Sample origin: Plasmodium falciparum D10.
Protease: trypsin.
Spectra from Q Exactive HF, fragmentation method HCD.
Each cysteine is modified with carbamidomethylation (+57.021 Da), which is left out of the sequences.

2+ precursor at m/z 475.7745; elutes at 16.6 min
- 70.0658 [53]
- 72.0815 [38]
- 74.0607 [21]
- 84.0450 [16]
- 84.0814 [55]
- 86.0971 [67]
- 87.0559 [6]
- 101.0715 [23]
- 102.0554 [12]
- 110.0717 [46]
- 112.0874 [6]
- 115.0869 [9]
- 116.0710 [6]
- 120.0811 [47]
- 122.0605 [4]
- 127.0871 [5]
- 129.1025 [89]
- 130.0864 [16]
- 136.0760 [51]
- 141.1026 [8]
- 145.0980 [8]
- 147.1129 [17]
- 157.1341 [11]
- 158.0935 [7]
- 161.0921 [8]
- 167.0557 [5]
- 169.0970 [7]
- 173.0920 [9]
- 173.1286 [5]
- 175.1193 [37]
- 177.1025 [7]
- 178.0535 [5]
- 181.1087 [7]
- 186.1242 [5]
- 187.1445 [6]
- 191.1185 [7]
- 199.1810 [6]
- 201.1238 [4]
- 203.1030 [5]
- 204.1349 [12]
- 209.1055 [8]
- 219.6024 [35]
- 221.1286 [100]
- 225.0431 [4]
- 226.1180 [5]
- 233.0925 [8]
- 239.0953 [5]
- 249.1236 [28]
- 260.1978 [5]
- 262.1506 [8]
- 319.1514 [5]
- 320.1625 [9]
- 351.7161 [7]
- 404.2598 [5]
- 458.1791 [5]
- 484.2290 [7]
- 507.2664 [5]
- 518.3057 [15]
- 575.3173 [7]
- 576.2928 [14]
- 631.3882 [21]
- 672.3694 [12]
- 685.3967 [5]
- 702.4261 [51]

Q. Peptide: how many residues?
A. 8 residues in total.

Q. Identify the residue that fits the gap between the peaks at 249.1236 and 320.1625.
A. The spacing comes out at 71.0389. That corresponds to alanine (A), residue mass 71.0371.

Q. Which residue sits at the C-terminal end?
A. Residue: arginine (R).

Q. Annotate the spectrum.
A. 175.12 -> y1 +R, 404.26 -> y3 +TK, 518.31 -> y4 +N, 631.39 -> y5 +L, 702.43 -> y6 +A, 351.72 -> y6++, 249.12 -> b2 +TF, 320.16 -> b3 +A, 158.09 -> y1-NH3, 685.40 -> y6-NH3, 74.06 -> a1, 221.13 -> a2, 84.08 -> Imm-K-NH3, 86.10 -> Imm-L/I, 87.06 -> Imm-N, 112.09 -> Imm-R-NH3, 120.08 -> Imm-F

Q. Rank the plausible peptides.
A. TFALNTKR
Chance of being right: 98%

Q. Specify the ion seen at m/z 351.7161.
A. m/z 351.7161, ion y6++, the last 6 residues (ALNTKR), charge 2+.

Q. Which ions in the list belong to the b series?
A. b2 and b3.